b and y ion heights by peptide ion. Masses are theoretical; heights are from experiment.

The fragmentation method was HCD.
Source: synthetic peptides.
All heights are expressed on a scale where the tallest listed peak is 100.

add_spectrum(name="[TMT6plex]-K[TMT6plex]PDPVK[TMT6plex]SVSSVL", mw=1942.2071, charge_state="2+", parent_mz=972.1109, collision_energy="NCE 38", peak_list=[(231.170,5,"y2+"),(587.428,83,"b1+"),(676.947,16,"b6++"),(684.481,2,"b2+"),(720.463,22,"b7++"),(769.997,14,"b8++"),(799.508,100,"b3+"),(813.513,18,"b9++"),(857.029,24,"b10++"),(896.561,2,"b4+"),(906.564,11,"b11++"),(948.593,10,"y7+"),(995.629,6,"b5+"),(1047.661,1,"y8+"),(1144.714,43,"y9+"),(1259.741,2,"y10+"),(1356.794,20,"y11+")])

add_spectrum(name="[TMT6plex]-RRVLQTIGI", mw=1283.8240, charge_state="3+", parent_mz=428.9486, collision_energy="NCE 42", peak_list=[(132.102,96,"y1+"),(189.123,60,"y2+"),(271.690,28,"b2++"),(321.224,17,"b3++"),(377.766,57,"b4++"),(386.271,38,"b1+"),(441.795,100,"b5++"),(492.319,34,"b6++"),(542.372,4,"b2+"),(548.861,9,"b7++"),(577.372,6,"b8++"),(754.525,4,"b4+")])

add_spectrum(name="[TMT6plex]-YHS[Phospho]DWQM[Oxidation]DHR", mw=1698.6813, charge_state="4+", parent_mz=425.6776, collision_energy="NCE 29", peak_list=[(156.593,25,"y2++"),(175.119,36,"y1+"),(214.106,5,"y3++"),(265.650,30,"b2++"),(287.624,4,"y4++"),(312.178,100,"y2+"),(349.149,5,"b3++"),(351.653,3,"y5++"),(393.234,62,"b1+"),(406.663,23,"b4++"),(427.205,29,"y3+"),(444.693,8,"y6++"),(499.702,9,"b5++"),(502.206,3,"y7++"),(530.292,9,"b2+"),(563.731,9,"b6++"),(574.240,14,"y4+"),(702.299,5,"y5+"),(812.318,4,"b4+")])

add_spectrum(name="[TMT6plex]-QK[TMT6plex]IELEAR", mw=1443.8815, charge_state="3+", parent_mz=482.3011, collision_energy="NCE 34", peak_list=[(175.119,20,"y1+"),(246.156,82,"y2+"),(358.247,8,"b2++"),(414.789,7,"b3++"),(479.310,38,"b4++"),(488.283,7,"y4+"),(535.852,23,"b5++"),(544.337,6,"y7++"),(600.374,100,"b6++"),(617.325,2,"y5+"),(635.892,15,"b7++"),(730.409,2,"y6+")])

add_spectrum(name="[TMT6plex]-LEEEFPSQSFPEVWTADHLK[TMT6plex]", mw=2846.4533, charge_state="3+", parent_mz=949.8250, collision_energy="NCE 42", peak_list=[(313.713,10,"y3++"),(343.254,21,"b1+"),(371.226,4,"y4++"),(376.276,80,"y1+"),(406.745,3,"y5++"),(457.269,4,"y6++"),(472.297,28,"b2+"),(489.360,51,"y2+"),(550.309,3,"y7++"),(599.843,1,"y8++"),(601.339,30,"b3+"),(626.419,48,"y3+"),(712.890,2,"y10++"),(730.382,100,"b4+"),(741.446,13,"y4+"),(812.483,11,"y5+"),(877.450,82,"b5+"),(913.530,12,"y6+"),(974.503,3,"b6+"),(1061.535,7,"b7+"),(1099.610,7,"y7+"),(1189.594,4,"b8+"),(1198.678,2,"y8+"),(1276.626,4,"b9+"),(1423.694,2,"b10+"),(1424.774,4,"y10+")])